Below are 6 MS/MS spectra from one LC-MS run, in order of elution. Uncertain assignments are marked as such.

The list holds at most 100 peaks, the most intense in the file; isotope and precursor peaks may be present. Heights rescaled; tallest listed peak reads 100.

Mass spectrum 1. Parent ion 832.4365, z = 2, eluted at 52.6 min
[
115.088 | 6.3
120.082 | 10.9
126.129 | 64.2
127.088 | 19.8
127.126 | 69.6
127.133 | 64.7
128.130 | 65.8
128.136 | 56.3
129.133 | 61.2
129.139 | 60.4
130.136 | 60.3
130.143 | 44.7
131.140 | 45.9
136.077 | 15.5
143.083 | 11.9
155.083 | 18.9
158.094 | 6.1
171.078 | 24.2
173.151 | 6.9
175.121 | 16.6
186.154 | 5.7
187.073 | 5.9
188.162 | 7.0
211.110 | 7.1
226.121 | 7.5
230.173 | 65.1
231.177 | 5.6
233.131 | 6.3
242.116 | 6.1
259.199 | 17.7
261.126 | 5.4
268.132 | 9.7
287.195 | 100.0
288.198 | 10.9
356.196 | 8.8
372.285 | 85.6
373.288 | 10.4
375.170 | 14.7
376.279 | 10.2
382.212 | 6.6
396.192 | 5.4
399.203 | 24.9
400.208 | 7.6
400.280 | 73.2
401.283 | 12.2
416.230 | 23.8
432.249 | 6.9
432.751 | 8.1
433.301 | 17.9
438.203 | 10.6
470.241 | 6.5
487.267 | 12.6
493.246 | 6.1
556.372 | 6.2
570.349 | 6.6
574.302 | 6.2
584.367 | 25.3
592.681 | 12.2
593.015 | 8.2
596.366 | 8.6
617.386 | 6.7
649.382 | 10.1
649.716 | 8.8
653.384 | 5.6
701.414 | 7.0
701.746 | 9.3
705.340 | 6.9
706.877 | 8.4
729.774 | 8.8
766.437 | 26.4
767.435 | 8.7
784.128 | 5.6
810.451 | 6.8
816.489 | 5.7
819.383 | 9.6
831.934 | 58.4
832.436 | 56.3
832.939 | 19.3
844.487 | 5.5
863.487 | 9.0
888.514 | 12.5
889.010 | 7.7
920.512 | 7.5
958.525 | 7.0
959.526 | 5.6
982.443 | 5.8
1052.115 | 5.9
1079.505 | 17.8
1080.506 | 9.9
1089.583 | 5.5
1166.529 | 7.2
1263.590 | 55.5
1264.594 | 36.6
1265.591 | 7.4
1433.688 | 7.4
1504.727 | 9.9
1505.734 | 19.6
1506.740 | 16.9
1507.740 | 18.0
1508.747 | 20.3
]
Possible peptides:
  [TMT6plex]-GLPSPYNMSAPGSR as its M+1 isotope: 0.99
Protein match: Desmoplakin (Dsp, E9Q557) | Location: 2824-2837
Peaks accounted for: 126.129 = reporter, 127.088 = internal PG-CO, 127.126 = reporter, 127.133 = reporter, 128.130 = reporter, 128.136 = reporter, 129.133 = reporter, 129.139 = reporter, 130.136 = reporter, 130.143 = reporter, 131.140 = reporter, 136.077 = imm Y, 155.083 = internal PG, 158.094 = y1-NH3+, 175.121 = y1+, 226.121 = internal APG, 230.173 = intact tag, 231.177 = intact tag 13C, 233.131 = internal PY-CO, 242.116 = internal PGS, 259.199 = a1+, 261.126 = internal PY, 287.195 = b1+, 288.198 = b1+ 13C, 372.285 = a2+, 373.288 = a2+ 13C, 375.170 = internal PYN, 399.203 = y4-NH3+, 400.208 = y4-NH3+ 13C, 400.280 = b2+, 401.283 = b2+ 13C, 416.230 = y4+, 470.241 = y5-NH3+, 487.267 = y5+, 556.372 = a4+, 574.302 = y6+, 584.367 = b4+, 705.340 = y7+, 816.489 = a6+, 819.383 = y8+, 831.934 = p++, 832.436 = p++ 13C, 832.939 = p++ 13C2, 844.487 = b6+, 958.525 = b7+, 959.526 = b7+ 13C, 982.443 = y9+, 1079.505 = y10+, 1080.506 = y10+ 13C, 1166.529 = y11+, 1263.590 = y12+, 1264.594 = y12+ 13C, 1265.591 = y12+ 13C2

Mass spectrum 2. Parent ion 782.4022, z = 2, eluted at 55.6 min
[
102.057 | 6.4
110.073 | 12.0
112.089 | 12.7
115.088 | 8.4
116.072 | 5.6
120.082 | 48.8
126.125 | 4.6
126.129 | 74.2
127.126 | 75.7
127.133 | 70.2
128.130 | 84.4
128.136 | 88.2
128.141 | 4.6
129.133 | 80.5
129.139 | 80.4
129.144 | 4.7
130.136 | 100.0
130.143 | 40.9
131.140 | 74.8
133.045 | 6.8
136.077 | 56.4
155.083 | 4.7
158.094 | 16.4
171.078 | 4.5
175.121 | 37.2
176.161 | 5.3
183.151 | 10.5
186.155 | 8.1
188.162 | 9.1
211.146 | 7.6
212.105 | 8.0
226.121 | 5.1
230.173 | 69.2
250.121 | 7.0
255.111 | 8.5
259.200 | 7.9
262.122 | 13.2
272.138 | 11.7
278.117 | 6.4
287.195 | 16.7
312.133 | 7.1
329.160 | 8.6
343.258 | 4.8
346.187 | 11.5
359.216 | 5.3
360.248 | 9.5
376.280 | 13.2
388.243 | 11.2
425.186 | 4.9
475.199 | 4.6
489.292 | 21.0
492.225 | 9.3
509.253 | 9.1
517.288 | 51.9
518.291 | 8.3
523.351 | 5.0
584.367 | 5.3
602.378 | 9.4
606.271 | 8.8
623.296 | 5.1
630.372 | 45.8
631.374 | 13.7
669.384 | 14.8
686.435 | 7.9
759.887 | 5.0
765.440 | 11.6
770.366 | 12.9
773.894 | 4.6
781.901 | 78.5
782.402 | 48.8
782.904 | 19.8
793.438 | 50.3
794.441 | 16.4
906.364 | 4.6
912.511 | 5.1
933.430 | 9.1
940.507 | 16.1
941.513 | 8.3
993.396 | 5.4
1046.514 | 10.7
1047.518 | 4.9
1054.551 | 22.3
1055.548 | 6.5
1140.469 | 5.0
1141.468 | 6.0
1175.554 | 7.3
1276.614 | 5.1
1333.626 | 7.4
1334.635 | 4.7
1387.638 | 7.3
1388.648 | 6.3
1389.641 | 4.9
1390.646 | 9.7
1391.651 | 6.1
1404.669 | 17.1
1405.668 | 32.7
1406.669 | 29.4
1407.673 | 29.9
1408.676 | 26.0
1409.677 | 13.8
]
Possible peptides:
  [TMT6plex]-GTELYFNYGNR as its M+1 isotope: 0.99
Protein match: Macrophage mannose receptor 1 (Mrc1, Q61830) | Location: 112-122
Peaks accounted for: 102.057 = imm E, 112.089 = imm R-NH3, 120.082 = imm F, 126.125 = reporter, 126.129 = reporter, 127.126 = reporter, 127.133 = reporter, 128.130 = reporter, 128.136 = reporter, 128.141 = reporter, 129.133 = reporter, 129.139 = reporter, 129.144 = reporter, 130.136 = reporter, 130.143 = reporter, 131.140 = reporter, 136.077 = imm Y, 158.094 = y1-NH3+, 175.121 = y1+, 230.173 = intact tag, 250.121 = internal NY-CO, 259.200 = a1+, 262.122 = internal FN, 272.138 = y2-NH3+, 278.117 = internal NY, 287.195 = b1+, 329.160 = y3-NH3+, 346.187 = y3+, 360.248 = a2+, 388.243 = b2+, 425.186 = internal YFN, 489.292 = a3+, 492.225 = y4-NH3+, 509.253 = y4+, 517.288 = b3+, 518.291 = b3+ 13C, 602.378 = a4+, 606.271 = y5-NH3+, 623.296 = y5+, 630.372 = b4+, 631.374 = b4+ 13C, 765.440 = a5+, 770.366 = y6+, 781.901 = p++, 782.402 = p++ 13C, 782.904 = p++ 13C2, 793.438 = b5+, 794.441 = b5+ 13C, 912.511 = a6+, 933.430 = y7+, 940.507 = b6+, 941.513 = b6+ 13C, 1046.514 = y8+, 1047.518 = y8+ 13C, 1054.551 = b7+, 1055.548 = b7+ 13C, 1175.554 = y9+, 1276.614 = y10+

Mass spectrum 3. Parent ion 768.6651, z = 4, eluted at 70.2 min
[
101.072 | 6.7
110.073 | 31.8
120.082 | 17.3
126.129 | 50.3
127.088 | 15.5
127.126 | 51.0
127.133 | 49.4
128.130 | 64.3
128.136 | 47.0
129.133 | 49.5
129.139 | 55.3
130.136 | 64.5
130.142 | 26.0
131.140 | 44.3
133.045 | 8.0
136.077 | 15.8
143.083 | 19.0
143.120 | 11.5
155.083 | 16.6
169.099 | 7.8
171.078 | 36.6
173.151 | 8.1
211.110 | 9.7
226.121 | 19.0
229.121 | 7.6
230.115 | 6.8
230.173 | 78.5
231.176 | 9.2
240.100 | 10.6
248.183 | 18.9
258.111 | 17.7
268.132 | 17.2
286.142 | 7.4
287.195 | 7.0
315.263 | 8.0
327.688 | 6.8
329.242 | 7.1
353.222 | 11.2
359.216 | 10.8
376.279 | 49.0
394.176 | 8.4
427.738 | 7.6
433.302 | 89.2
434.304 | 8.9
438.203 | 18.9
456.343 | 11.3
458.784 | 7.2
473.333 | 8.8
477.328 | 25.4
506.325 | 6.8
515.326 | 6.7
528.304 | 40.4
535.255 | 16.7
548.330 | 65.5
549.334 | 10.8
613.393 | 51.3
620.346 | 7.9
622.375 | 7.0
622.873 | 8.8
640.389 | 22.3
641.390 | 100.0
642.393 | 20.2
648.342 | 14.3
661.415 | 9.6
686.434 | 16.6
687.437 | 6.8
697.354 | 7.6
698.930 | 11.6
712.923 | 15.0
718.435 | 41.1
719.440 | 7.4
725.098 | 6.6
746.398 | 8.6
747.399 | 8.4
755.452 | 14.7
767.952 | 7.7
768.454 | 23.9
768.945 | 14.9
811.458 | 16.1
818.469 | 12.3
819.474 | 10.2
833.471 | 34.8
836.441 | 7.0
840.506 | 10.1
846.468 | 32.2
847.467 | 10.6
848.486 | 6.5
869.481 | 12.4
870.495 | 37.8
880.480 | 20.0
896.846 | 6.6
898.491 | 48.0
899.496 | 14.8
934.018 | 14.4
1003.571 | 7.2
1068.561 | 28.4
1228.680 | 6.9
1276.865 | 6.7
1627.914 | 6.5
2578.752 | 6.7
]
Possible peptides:
  [TMT6plex]-GPSGLP[Oxidation]GSP[Oxidation]GPP[Oxidation]GPP[Oxidation]GIQGPAGLDGLDGK[TMT6plex]: 0.55
Peaks accounted for: 101.072 = imm Q, 126.129 = reporter, 127.126 = reporter, 127.133 = reporter, 128.130 = reporter, 128.136 = reporter, 129.133 = reporter, 129.139 = reporter, 130.136 = reporter, 130.142 = reporter, 131.140 = reporter, 226.121 = internal GPA, 230.173 = intact tag, 231.176 = intact tag 13C, 240.100 = internal P[Oxidation]GS-H2O, 258.111 = internal P[Oxidation]GS, 268.132 = internal P[Oxidation]GP, 286.142 = internal GLD, 287.195 = b1+, 376.279 = y1+, 433.302 = y2+, 434.304 = y2+ 13C, 438.203 = internal P[Oxidation]GPP[Oxidation]G, 528.304 = b4+, 535.255 = internal P[Oxidation]GPP[Oxidation]GP, 548.330 = y3+, 549.334 = y3+ 13C, 613.393 = a5+, 641.390 = b5+, 642.393 = b5+ 13C, 661.415 = y4+, 718.435 = y5+, 719.440 = y5+ 13C, 811.458 = b7+, 833.471 = y6+, 870.495 = a8+, 880.480 = b8-H2O+, 898.491 = b8+, 899.496 = b8+ 13C, 1003.571 = y8+, 1068.561 = b10+, 1228.680 = y11+

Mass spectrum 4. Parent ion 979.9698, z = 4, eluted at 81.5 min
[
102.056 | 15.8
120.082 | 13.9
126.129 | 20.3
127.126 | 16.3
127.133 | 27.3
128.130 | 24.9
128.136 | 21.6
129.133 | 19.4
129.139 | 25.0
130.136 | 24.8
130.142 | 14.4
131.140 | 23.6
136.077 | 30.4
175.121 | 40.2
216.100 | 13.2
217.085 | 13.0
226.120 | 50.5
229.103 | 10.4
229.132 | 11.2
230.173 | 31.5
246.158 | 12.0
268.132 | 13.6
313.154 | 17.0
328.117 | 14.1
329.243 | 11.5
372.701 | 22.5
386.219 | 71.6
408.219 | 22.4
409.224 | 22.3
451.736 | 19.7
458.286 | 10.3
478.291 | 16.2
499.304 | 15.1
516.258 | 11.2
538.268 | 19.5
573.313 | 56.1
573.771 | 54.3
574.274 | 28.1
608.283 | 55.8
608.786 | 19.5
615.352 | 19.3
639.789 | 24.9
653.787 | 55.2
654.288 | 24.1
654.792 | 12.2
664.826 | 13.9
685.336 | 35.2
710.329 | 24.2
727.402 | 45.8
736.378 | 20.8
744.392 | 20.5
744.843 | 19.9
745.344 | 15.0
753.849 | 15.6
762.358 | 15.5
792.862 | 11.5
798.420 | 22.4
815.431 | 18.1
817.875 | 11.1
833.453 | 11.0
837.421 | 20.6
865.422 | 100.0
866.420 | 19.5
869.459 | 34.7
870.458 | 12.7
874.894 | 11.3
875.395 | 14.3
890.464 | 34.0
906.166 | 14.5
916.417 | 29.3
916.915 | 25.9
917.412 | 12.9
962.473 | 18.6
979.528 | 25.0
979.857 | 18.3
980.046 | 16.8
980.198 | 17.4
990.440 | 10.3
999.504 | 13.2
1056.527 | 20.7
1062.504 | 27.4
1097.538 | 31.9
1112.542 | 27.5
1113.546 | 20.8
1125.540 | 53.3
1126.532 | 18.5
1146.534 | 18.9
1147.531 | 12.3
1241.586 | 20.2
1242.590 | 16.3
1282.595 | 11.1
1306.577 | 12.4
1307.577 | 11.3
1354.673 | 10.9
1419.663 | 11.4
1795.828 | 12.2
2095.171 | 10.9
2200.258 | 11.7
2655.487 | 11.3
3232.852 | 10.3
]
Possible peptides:
  [TMT6plex]-TFHEASEDC[Carbamidomethyl]ISQGGTLGTPQSELENEALFEYAR as its M+1 isotope: 0.98
Protein match: Tetranectin (Clec3b, P43025) | Location: 90-122
Peaks accounted for: 102.056 = imm E, 120.082 = imm F, 126.129 = reporter, 127.126 = reporter, 127.133 = reporter, 128.130 = reporter, 128.136 = reporter, 129.133 = reporter, 129.139 = reporter, 130.136 = reporter, 130.142 = reporter, 131.140 = reporter, 136.077 = imm Y, 175.121 = y1+, 216.100 = internal GGT, 229.132 = y2-NH3+, 230.173 = intact tag, 246.158 = y2+, 313.154 = internal PQS, 372.701 = b4++, 408.219 = b5++, 451.736 = b6++, 478.291 = b2+, 516.258 = b7++, 538.268 = y4+, 573.771 = b8++, 574.274 = b8++ 13C, 615.352 = b3+, 653.787 = b9++, 654.288 = b9++ 13C, 654.792 = b9++ 13C2, 685.336 = y5+, 710.329 = b10++, 744.392 = b4+, 744.843 = b11-H2O++, 745.344 = b11-H2O++ 13C, 753.849 = b11++, 798.420 = y6+, 815.431 = b5+, 817.875 = b12++, 869.459 = y7+, 870.458 = y7+ 13C, 874.894 = b14++, 875.395 = b14++ 13C, 916.417 = b15-H2O++, 916.915 = b15-H2O++ 13C, 917.412 = b15-H2O++ 13C2, 1112.542 = y9+, 1113.546 = y9+ 13C, 1146.534 = b8+, 1147.531 = b8+ 13C, 1241.586 = y10+, 1242.590 = y10+ 13C, 1306.577 = b9+, 1307.577 = b9+ 13C, 1354.673 = y11+, 1419.663 = b10+

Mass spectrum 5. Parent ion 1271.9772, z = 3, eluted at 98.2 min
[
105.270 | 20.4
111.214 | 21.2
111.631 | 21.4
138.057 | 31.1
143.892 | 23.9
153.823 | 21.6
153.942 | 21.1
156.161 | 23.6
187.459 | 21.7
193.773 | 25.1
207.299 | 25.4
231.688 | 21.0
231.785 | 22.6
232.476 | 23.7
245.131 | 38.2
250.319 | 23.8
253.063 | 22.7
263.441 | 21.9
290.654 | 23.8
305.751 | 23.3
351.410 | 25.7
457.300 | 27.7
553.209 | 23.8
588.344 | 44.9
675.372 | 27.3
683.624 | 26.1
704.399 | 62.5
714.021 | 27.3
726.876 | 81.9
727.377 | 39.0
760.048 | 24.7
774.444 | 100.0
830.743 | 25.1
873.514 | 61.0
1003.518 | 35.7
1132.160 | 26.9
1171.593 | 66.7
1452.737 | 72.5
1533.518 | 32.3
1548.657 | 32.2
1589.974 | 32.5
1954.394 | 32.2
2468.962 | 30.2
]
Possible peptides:
  [TMT6plex]-QVMSVVQDEESGLPFEAGVEPPSPASPDSVTELR as its M+1 isotope: 0.90
Protein match: Protein Niban 2 (Niban2, Q8R1F1) | Location: 625-658
Peaks accounted for: 245.131 = internal PF, 457.300 = b2+, 588.344 = b3+, 675.372 = b4+, 704.399 = y6+, 726.876 = y14++, 727.377 = y14++ 13C, 774.444 = b5+, 873.514 = b6+, 1003.518 = y9+, 1171.593 = y11+, 1452.737 = y14+

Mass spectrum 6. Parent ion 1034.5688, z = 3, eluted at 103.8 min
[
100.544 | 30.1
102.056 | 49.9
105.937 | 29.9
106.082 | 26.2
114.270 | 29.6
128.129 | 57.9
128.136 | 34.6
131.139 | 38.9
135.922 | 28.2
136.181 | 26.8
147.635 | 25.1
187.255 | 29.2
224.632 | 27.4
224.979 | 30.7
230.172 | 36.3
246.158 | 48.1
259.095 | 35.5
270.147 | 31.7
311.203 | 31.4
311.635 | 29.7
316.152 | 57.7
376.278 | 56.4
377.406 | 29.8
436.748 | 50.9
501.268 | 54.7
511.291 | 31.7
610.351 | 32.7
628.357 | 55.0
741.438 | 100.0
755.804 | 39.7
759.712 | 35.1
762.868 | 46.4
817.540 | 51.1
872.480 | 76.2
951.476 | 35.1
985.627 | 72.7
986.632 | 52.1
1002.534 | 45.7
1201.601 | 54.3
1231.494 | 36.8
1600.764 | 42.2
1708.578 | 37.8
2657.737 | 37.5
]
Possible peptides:
  [TMT6plex]-EPATIMEEAVSIDVTQGDPATLQVK[TMT6plex] as its M+1 isotope: 0.90
Protein match: Titin (Ttn, A2ASS6) | Location: 5465-5489
Peaks accounted for: 102.056 = imm E, 128.129 = reporter, 128.136 = reporter, 131.139 = reporter, 230.172 = intact tag, 270.147 = internal PAT, 316.152 = internal SID, 376.278 = y1+, 511.291 = internal PATLQ, 628.357 = b4+, 741.438 = b5+, 817.540 = y5+, 872.480 = b6+, 985.627 = y7+, 986.632 = y7+ 13C, 1201.601 = b9+

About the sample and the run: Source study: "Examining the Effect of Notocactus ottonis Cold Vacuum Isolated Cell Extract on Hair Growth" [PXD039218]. Topical application of a cactus (Notocactus ottonis) cell extract, minoxidil (positive control) or vehicle was tested for hair growth in mice. Back skin was sampled at 1, 2 and 3 weeks for TMT-based proteomics. Sample conditions: organism: Mus musculus; material: skin; treatment: vehicle (propylene glycol, ethanol, water); time: 1 week; fraction: 4. The peptides result from digestion with trypsin. The mass spectrometer used was Q Exactive, with HCD as the fragmentation method.